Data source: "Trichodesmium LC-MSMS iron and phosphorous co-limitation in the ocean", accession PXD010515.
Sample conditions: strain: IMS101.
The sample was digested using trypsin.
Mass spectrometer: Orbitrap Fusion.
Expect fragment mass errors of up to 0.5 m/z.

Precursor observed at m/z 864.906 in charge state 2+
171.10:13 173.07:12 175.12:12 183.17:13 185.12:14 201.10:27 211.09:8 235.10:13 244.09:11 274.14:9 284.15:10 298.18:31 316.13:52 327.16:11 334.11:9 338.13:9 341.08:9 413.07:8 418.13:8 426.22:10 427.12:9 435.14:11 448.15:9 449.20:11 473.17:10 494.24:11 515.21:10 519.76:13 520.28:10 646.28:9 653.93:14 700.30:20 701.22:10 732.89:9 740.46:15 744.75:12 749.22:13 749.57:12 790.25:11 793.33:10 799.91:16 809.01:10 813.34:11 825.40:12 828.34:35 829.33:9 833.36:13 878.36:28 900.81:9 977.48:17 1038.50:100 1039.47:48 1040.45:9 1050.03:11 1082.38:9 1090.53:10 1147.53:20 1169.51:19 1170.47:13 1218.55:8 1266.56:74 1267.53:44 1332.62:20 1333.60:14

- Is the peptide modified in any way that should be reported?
  None.

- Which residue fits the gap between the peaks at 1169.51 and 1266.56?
  Taking the difference yields 97.05, in agreement with proline (P), residue mass 97.05.

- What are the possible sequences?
  AEDFPMPLQFTNYR (confidence 0.99)

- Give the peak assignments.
  y_1 175.12; y_2 338.13; y_5 700.30; y_6 828.34; y_8 1038.50; y_8^2 519.76; y_9 1169.51; y_10 1266.56; b_2 201.10; b_3 316.13; b_3-H2O 298.18; a_2 173.07; a_4 or y_3-NH3 435.14; y_5 isotope 701.22; y_6 isotope 829.33; y_8 isotope 1039.47; y_9 isotope 1170.47; y_10 isotope 1267.53

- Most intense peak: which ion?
  The signal at m/z 1038.50 corresponds to y_8, namely the last 8 residues (PLQFTNYR), charge 1+.